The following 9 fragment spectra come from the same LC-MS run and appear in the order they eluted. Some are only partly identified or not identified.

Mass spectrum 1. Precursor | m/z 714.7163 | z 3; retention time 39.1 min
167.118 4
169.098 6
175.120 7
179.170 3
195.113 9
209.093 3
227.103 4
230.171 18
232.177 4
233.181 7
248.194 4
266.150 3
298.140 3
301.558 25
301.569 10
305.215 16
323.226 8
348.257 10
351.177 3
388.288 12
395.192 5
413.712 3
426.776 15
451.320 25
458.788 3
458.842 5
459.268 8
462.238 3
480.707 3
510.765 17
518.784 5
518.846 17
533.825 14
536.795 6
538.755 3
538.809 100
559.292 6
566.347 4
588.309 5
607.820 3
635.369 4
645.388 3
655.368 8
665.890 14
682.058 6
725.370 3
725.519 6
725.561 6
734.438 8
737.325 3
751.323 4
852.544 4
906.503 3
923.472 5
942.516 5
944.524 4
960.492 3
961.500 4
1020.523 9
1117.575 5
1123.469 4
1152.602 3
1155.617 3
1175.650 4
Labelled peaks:
y1 451.320
intact tag 305.215
b2(2+) 426.776
b4(2+) 533.825
b6(2+) 655.368
y4-H3PO4 734.438
y3-H3PO4 635.369
y2 566.347
b2 852.544
Plausible peptides:
- [TMTpro]-K[TMTpro]DVDQDVS[Phospho]DK[TMTpro] as its M+1 isotope | confident, 99%

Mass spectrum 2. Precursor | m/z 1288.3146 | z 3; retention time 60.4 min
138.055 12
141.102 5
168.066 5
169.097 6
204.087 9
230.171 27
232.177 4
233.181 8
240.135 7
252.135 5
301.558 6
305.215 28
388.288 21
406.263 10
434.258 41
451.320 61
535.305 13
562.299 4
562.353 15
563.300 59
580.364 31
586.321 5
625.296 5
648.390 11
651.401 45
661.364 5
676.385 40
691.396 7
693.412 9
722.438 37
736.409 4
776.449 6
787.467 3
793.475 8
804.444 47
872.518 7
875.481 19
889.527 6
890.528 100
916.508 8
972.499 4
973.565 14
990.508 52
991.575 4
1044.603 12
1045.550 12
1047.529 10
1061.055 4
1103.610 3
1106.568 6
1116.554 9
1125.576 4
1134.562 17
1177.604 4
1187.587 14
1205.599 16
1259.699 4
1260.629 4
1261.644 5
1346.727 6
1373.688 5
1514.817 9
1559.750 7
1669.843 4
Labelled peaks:
y6 890.528
y1 451.320
b2 563.300
b6 990.508
b4 804.444
y3 651.401
b1 434.258
b3 676.385
y4 722.438
y2 580.364
intact tag 305.215
b5 875.481
b8 1134.562
b9 1205.599
y2-H2O 562.353
y7-H2O 973.565
b9-H2O 1187.587
a2 535.305
y8-H2O 1044.603
a3 648.390
b7 1047.529
a1 406.263
y14-H3PO4 1514.817
b8-H2O 1116.554
y5 793.475
int. PAADK[TMTpro]E 916.508
y6-H2O 872.518
b13 1559.750
int. APA 240.135
int. K[TMTpro]EE 691.396
y5-NH3 776.449
int. AP 169.097
a8 1106.568
y12-H3PO4 1346.727
b11 1373.688
int. AP-CO 141.102
b16(2+) 1125.576
b6-H2O 972.499
b15(2+) 1061.055
a9 1177.604
y7 991.575
y11-H3PO4 1259.699
int. PAADK[TMTpro] 787.467
Plausible peptides:
- [TMTpro]-EELQAN[Deamidated]GSAPAADK[TMTpro]EEPASGS[Phospho]AATPAAAEK[TMTpro] as its M+1 isotope | fairly confident, 90%

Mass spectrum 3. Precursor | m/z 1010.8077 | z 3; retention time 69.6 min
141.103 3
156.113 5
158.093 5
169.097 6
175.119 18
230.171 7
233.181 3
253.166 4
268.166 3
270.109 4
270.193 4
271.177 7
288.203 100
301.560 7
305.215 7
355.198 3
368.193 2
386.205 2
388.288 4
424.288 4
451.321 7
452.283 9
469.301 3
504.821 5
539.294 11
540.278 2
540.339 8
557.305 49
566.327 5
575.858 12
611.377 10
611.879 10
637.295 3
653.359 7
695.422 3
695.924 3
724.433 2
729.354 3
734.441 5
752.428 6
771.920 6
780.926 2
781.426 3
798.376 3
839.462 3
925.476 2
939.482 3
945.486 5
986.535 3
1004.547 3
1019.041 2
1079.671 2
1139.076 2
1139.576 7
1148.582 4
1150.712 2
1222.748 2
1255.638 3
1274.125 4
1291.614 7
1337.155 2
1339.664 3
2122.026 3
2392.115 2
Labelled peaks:
y2 288.203
y5 557.305
y1 175.119
y5-H2O 539.294
b1 452.283
b3 653.359
intact tag 305.215
y2-NH3 271.177
b4 752.428
b2 566.327
y1-NH3 158.093
a1 424.288
y2-H2O 270.193
int. DGP 270.109
y12-H3PO4(2+) isotope 781.426
y7 729.354
y8-H3PO4 798.376
b5 839.462
y12-H3PO4(2+) 780.926
y5-NH3 540.278
a4 724.433
y3-NH3 386.205
Plausible peptides:
- [TMTpro]-FNSVSS[Phospho]YSDSRK[TMTpro]SS[Phospho]GDGPDLR as its M+1 isotope | doubtful, 20%
- [TMTpro]-FNSVSSY[Phospho]SDSRK[TMTpro]SS[Phospho]GDGPDLR as its M+1 isotope | doubtful, 15%
- [TMTpro]-FNSVSSYS[Phospho]DSRK[TMTpro]SS[Phospho]GDGPDLR as its M+1 isotope | doubtful, 15%
- [TMTpro]-FNSVSSYSDSRK[TMTpro]S[Phospho]S[Phospho]GDGPDLR as its M+1 isotope | doubtful, 10%
Too few site-determining ions to place the modification firmly.

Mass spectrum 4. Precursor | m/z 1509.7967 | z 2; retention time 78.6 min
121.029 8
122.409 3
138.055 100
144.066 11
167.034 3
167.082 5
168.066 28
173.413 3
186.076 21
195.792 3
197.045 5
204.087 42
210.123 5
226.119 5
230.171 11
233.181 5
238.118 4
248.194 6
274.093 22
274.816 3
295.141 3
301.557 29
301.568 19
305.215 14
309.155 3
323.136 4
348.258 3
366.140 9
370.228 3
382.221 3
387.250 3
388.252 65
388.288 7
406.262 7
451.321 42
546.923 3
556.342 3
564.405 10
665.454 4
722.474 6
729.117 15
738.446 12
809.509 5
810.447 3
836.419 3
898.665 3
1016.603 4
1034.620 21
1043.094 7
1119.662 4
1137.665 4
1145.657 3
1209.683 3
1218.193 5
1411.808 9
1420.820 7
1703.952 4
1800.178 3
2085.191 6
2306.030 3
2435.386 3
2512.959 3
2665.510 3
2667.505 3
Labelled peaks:
y1 451.321
y7 1034.620
intact tag 305.215
y2 564.405
y4 722.474
y5 809.509
y7-H2O 1016.603
b8-H3PO4 1137.665
y3 665.454
b3-H3PO4 556.342
y8-NH3 1145.657
b5-H2O 836.419
Plausible peptides:
- [TMTpro]-T[Phospho]PALSPQRPLTT[Phospho]QQPQSGTLK[TMTpro] as its M+1 isotope | tentative, 40%
- [TMTpro]-T[Phospho]PALSPQRPLT[Phospho]TQQPQSGTLK[TMTpro] as its M+1 isotope | doubtful, 35%
- [TMTpro]-T[Phospho]PALS[Phospho]PQRPLTTQQPQSGTLK[TMTpro] as its M+1 isotope | doubtful, 10%
Too few site-determining ions to place the modification firmly.

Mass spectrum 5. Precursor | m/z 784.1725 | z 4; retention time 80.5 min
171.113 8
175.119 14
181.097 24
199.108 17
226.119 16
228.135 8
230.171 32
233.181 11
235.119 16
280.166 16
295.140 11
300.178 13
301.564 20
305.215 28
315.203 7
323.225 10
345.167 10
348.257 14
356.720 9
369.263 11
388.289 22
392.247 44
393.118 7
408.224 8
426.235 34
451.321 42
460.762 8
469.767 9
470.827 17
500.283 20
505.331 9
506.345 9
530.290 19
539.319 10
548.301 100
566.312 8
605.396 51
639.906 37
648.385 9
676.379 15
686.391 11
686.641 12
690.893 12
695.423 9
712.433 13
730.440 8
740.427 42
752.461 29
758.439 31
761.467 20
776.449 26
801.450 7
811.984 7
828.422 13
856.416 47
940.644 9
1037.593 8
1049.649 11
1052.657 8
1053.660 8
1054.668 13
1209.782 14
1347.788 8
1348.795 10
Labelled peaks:
b3-H3PO4 548.301
y6(2+) 605.396
b5 856.416
b1 392.247
y1 451.321
y7-H3PO4(2+) 639.906
int. PTVQ 426.235
b5-H3PO4 758.439
y9-H3PO4(2+) 752.461
intact tag 305.215
y3(2+) 470.827
int. PTVQLH 676.379
y6 1209.782
a5 828.422
int. PTVQL 539.319
y4(2+) 506.345
y3 940.644
int. PQS[Phospho] 393.118
y9(2+) 801.450
Plausible peptides:
- [TMTpro]-SSS[Phospho]PLPTVQLHPQS[Phospho]PTAGK[TMTpro]K[TMTpro] as its M+1 isotope | leaning, 65%
- [TMTpro]-SSSPLPT[Phospho]VQLHPQS[Phospho]PTAGK[TMTpro]K[TMTpro] as its M+1 isotope | doubtful, 15%
- [TMTpro]-SS[Phospho]SPLPTVQLHPQS[Phospho]PTAGK[TMTpro]K[TMTpro] as its M+1 isotope | doubtful, 5%
Too few site-determining ions to place the modification firmly.

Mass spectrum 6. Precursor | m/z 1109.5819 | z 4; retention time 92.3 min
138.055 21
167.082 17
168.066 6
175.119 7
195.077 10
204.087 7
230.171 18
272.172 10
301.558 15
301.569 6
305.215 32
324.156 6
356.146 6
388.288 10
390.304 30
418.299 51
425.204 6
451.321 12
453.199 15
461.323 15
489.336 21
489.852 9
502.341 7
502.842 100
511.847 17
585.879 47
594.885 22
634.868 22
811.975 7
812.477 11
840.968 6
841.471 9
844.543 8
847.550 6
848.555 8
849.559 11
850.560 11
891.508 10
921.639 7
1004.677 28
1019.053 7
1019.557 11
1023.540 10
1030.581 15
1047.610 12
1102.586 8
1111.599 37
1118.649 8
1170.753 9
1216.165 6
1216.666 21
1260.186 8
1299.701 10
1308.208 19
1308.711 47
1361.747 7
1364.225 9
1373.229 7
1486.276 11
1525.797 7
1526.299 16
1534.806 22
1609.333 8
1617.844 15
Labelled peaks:
b4-H3PO4(2+) 502.842
b1 418.299
y26(2+) isotope 1308.711
intact tag 305.215
a1 390.304
b4-H3PO4 1004.677
b6-H3PO4(2+) 634.868
b2 489.336
y24(2+) isotope 1216.666
y26(2+) 1308.208
y30-NH3(2+) isotope 1526.299
b3(2+) 461.323
y10-NH3 1030.581
int. PPEE 453.199
y10 1047.610
y20(2+) isotope 1019.557
y2 272.172
y26-NH3(2+) 1299.701
y16(2+) isotope 841.471
y27-NH3(2+) 1364.225
b25-H3PO4(2+) 1609.333
y22-NH3(2+) 1102.586
y11 1118.649
y20(2+) 1019.053
y1 175.119
y30-NH3(2+) 1525.797
b3 921.639
y16(2+) 840.968
int. PEE 356.146
int. PPE 324.156
y24(2+) 1216.165
Plausible peptides:
- [TMTpro]-IAK[TMTpro]T[Phospho]PS[Phospho]PPEEPSPLPSPTASPNHTLAPASPAPVRPR as its M+2 isotope | tentative, 60%
- [TMTpro]-IAK[TMTpro]TPS[Phospho]PPEEPS[Phospho]PLPSPTASPNHTLAPASPAPVRPR as its M+2 isotope | doubtful, 10%
- [TMTpro]-IAK[TMTpro]T[Phospho]PSPPEEPS[Phospho]PLPSPTASPNHTLAPASPAPVRPR as its M+2 isotope | doubtful, 10%
Too few site-determining ions to place the modification firmly.

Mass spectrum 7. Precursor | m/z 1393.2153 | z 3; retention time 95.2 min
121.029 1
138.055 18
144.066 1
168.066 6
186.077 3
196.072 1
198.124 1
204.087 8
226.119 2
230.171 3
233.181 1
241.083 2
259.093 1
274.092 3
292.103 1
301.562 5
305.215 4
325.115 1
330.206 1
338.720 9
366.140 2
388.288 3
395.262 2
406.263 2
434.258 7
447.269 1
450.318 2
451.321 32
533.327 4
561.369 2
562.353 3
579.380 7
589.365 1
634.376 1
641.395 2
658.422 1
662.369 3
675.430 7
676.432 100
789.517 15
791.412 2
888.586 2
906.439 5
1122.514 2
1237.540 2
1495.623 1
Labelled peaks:
y3 676.432
y1 451.321
y4 789.517
y3(2+) 338.720
y2 579.380
b1 434.258
b5 906.439
intact tag 305.215
b2 533.327
y2-NH3 562.353
b3 662.369
int. PQ 226.119
b4 791.412
int. EE-H2O 241.083
y5 888.586
y4(2+) 395.262
y2-H2O 561.369
a1 406.263
b8 1237.540
b7 1122.514
y3-H2O 658.422
int. PQ-CO 198.124
a3 634.376
y3-NH3(2+) 330.206
b10 1495.623
int. EE 259.093
Plausible peptides:
- [TMTpro]-EVEEDSEDEEM[Oxidation]S[Phospho]EDEDDS[Phospho]S[Phospho]GEEEVVIPQK[TMTpro] | leaning, 75%

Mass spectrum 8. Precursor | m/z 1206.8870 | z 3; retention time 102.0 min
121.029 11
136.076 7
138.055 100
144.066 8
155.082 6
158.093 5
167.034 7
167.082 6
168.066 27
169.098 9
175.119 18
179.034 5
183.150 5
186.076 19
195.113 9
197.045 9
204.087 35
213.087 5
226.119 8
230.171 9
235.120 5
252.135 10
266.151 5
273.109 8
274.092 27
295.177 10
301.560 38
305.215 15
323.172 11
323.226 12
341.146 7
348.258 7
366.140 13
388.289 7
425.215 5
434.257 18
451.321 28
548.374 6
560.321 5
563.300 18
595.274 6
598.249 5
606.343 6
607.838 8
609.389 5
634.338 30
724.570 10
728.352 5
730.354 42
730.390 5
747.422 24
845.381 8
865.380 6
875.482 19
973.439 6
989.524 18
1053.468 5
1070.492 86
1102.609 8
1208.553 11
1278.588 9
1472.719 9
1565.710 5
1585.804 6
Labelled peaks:
y9 1070.492
y6 730.354
b3 634.338
b4 747.422
b5 875.482
b1 434.257
b6 989.524
b2 563.300
y1 175.119
intact tag 305.215
y11 1278.588
b11-H3PO4 1472.719
b7 1102.609
y7 845.381
int. PQD 341.146
Y immonium 136.076
a3 606.343
y8 973.439
y10-H2O(2+) 595.274
b12-H3PO4 1585.804
y1-NH3 158.093
y3 425.215
y9-NH3 1053.468
Plausible peptides:
- [TMTpro]-EEALQNIS[Phospho]ADDLPDSASQAAHPQDSAFSYR as its M+1 isotope | fairly confident, 90%

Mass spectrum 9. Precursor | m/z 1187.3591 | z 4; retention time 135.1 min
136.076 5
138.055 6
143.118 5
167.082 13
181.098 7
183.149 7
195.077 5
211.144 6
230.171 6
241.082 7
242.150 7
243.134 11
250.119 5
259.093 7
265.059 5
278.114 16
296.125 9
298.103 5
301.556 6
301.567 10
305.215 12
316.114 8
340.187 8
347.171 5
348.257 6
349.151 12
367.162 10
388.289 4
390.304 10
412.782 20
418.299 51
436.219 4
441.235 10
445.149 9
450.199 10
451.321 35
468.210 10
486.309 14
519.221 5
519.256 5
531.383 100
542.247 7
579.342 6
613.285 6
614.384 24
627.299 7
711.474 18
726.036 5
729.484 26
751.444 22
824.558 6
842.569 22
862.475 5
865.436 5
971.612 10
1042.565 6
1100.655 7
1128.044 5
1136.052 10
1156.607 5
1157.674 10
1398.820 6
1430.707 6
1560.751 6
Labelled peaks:
b2 531.383
b1 418.299
y1 451.321
b4 729.484
y2 614.384
b5 842.569
y3 751.444
b4-H2O 711.474
int. NY 278.114
intact tag 305.215
int. LE 243.134
b8 1157.674
a1 390.304
y16(2+) 1136.052
int. PTLE 441.235
b6 971.612
int. EEG 316.114
int. PLE 340.187
int. EE-H2O 241.082
int. PLESD 542.247
int. EE 259.093
int. IP-CO 183.149
int. LQ 242.150
int. PTLEEG 627.299
b7 1100.655
int. IP 211.144
y5 1042.565
b5-H2O 824.558
int. PLESDA 613.285
b10 1398.820
y8 1430.707
Y immonium 136.076
int. PS[+79.9663] 265.059
int. EEG-H2O 298.103
int. LNYQ 519.256
int. NY-CO 250.119
y4-NH3 862.475
y11(2+) 865.436
y6 1156.607
Plausible peptides:
- [+304.2071]-IIPTLEEGLQLPS[+79.9663]PTATSQLPLESDAVEC[+58.0055]LNYQHYK[+304.2071] as its M+2 isotope | tentative, 55%
- [+304.2071]-IIPTLEEGLQLPSPTATS[+79.9663]QLPLESDAVEC[+58.0055]LNYQHYK[+304.2071] as its M+2 isotope | doubtful, 15%
- [+304.2071]-IIPTLEEGLQLPSPT[+79.9663]ATSQLPLESDAVEC[+58.0055]LNYQHYK[+304.2071] as its M+2 isotope | doubtful, 10%
- [+304.2071]-IIPTLEEGLQLPSPTAT[+79.9663]SQLPLESDAVEC[+58.0055]LNYQHYK[+304.2071] as its M+2 isotope | doubtful, 10%
Too few site-determining ions to place the modification firmly.

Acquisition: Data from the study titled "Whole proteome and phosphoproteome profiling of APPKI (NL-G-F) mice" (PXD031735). The sample analysed here came from Mus musculus. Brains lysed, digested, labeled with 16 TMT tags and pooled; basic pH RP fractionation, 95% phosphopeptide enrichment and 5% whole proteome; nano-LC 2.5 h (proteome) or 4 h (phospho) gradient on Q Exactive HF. Digestion of the proteins employed trypsin. Spectra from Q Exactive HF, fragmentation method HCD.